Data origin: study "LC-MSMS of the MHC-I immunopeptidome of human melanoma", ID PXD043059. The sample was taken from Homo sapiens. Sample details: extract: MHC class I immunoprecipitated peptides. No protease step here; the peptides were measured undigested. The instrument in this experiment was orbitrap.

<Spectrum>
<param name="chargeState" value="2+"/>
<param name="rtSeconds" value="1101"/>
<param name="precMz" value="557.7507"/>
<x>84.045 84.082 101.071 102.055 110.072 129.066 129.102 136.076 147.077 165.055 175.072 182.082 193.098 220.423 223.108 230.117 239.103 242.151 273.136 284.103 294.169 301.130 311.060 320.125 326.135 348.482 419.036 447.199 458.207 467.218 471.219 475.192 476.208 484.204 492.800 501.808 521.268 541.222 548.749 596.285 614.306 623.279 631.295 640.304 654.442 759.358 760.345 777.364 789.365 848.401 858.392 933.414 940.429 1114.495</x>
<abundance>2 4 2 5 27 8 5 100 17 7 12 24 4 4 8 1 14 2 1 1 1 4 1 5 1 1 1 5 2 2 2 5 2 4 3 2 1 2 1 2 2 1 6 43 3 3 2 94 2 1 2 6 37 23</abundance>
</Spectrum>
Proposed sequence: SSYHRTGSGY (0.99)
Mods: none
Formula: C47H67N15O17
Calculated monoisotopic mass: 1113.4839 Da
Precursor mass error: +2.6 ppm
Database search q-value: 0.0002
Source protein: Constitutive coactivator of peroxisome proliferator-activated receptor gamma (FAM120B, Q96EK7)
Species: Homo sapiens
Order not fixed by the main ion series: T6-G7
Fragment ions: y1 +Y = 182.082, y2 +G = 239.103, y3 +S = 326.135, y5 +TG = 484.204, y6 +R = 640.304, y7 +H = 777.364, y8 +Y = 940.429, b2 +SS = 175.072, b4 +YH = 475.192, b5 +R = 631.295, b7 +TG = 789.365, b9 +SG = 933.414, b9(2+) = 467.218, y6-NH3 = 623.279, y7-H2O = 759.358, y7-NH3 = 760.345, b3-H2O = 320.125, b8-H2O = 858.392, b9-H2O(2+) = 458.207, a2 = 147.077, a4 = 447.199, prec-H2O(2+) = 548.749, prec = 1114.495, int. YH-CO = 273.136, int. HR = 294.169, int. YH = 301.130, imm(H) = 110.072, imm(Y) = 136.076